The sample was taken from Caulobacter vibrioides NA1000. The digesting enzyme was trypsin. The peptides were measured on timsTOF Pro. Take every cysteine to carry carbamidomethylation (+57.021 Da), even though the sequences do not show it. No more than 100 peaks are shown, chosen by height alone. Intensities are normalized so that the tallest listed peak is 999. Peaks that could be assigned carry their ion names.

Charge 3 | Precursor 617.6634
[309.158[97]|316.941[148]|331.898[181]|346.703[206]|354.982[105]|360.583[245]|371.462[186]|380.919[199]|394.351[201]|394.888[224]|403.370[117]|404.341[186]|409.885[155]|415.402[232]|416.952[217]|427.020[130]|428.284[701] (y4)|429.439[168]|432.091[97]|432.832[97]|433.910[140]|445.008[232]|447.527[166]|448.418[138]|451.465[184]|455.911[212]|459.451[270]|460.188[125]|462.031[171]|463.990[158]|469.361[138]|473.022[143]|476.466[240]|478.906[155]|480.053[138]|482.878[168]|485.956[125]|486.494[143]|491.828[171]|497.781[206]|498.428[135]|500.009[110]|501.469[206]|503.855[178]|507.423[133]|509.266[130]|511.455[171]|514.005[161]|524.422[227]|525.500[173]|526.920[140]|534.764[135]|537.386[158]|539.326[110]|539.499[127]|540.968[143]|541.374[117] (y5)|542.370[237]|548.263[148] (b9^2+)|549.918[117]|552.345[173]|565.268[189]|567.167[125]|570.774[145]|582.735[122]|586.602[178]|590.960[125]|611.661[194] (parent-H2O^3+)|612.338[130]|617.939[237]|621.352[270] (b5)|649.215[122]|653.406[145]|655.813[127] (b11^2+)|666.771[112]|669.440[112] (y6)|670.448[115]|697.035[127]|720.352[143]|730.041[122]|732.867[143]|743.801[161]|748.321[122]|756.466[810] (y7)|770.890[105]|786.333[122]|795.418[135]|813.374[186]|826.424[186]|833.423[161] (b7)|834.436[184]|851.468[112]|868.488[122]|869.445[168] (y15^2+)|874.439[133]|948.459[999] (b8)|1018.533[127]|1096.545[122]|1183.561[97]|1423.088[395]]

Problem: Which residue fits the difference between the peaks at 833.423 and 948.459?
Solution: For a gap of 115.036, the match is aspartate (D), with residue mass 115.027.

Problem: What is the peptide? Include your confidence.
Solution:
  LAWHLPDDFSQLPLAK (prob. 99%)

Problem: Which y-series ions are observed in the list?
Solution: y4, y5, y6, y7 and y15.

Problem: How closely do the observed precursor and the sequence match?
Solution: The error is -2.3 ppm relative to the theoretical m/z of 617.6648.

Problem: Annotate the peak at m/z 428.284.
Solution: The peak at m/z 428.284 comes from y4, that is, the last 4 residues (PLAK), charge 1+.

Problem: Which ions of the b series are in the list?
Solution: b5, b7, b8, b9 and b11.